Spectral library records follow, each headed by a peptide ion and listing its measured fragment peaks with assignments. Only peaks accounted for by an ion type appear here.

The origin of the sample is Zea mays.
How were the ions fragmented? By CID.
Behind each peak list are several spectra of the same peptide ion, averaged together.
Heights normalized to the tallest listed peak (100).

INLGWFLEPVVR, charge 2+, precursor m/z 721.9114
pic 228.130 intensité 20 [b2]
pic 285.151 intensité 6 [int NLG]
pic 341.213 intensité 10 [b3]
pic 357.188 intensité 7 [int LGW]
pic 381.207 intensité 7 [b4-NH3]
pic 391.170 intensité 4 [int GWF]
pic 398.235 intensité 12 [b4]
pic 453.272 intensité 4 [y4-NH3]
pic 470.301 intensité 39 [y4]
pic 471.228 intensité 8 [int NLGW]
pic 523.294 intensité 5 [y8(2+)]
pic 523.788 intensité 3 [y8(2+) iso1]
pic 556.314 intensité 21 [a5]
pic 567.284 intensité 10 [b5-NH3]
pic 584.309 intensité 14 [b5]
pic 599.342 intensité 49 [y5]
pic 608.341 intensité 6 [y10(2+)]
pic 703.379 intensité 6 [a6]
pic 712.425 intensité 65 [y6]
pic 713.390 intensité 7 [prec-NH3(2+)]
pic 714.351 intensité 9 [b6-NH3]
pic 731.373 intensité 10 [b6]
pic 827.425 intensité 4 [b7-NH3]
pic 859.492 intensité 100 [y7]
pic 1045.569 intensité 31 [y8]
pic 1102.587 intensité 56 [y9]
pic 1215.674 intensité 19 [y10]
pic 1329.708 intensité 4 [y11]
P(correct): 99%

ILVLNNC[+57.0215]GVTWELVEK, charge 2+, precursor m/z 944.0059
pic 326.239 intensité 86 [b3]
pic 375.215 intensité 42 [y3]
pic 411.324 intensité 30 [a4]
pic 439.322 intensité 52 [b4]
pic 488.300 intensité 38 [y4]
pic 553.364 intensité 32 [b5]
pic 617.339 intensité 54 [y5]
pic 781.377 intensité 55 [y13(2+)]
pic 803.417 intensité 58 [y6]
pic 827.439 intensité 40 [b7]
pic 830.904 intensité 44 [y14(2+)]
pic 887.456 intensité 38 [y15(2+)]
pic 904.465 intensité 100 [y7]
pic 935.481 intensité 49 [prec-NH3(2+)]
pic 983.521 intensité 28 [b9]
pic 1060.553 intensité 42 [y9]
pic 1084.572 intensité 27 [b10]
pic 1220.589 intensité 26 [y10]
pic 1334.620 intensité 29 [y11]
pic 1448.666 intensité 25 [y12]
pic 1449.666 intensité 28 [y12 iso1]
P(correct): 99%

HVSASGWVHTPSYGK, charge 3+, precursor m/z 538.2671
pic 209.140 intensité 32 [a2]
pic 237.131 intensité 21 [b2]
pic 444.721 intensité 13 [y8(2+)]
pic 454.224 intensité 22 [y4]
pic 482.233 intensité 25 [b5]
pic 521.229 intensité 21 [b6-H2O]
pic 531.749 intensité 17 [b10(2+)]
pic 532.255 intensité 32 [prec-H2O(3+)]
pic 551.272 intensité 100 [y5]
pic 652.321 intensité 29 [y6]
pic 688.812 intensité 15 [y13(2+)]
pic 689.324 intensité 21 [y13(2+) iso1]
pic 697.334 intensité 28 [a7]
pic 725.326 intensité 53 [b7]
pic 771.370 intensité 24 [y7-H2O]
pic 789.377 intensité 55 [y7]
pic 824.395 intensité 24 [b8]
pic 871.422 intensité 14 [y8-NH3]
P(correct): 99%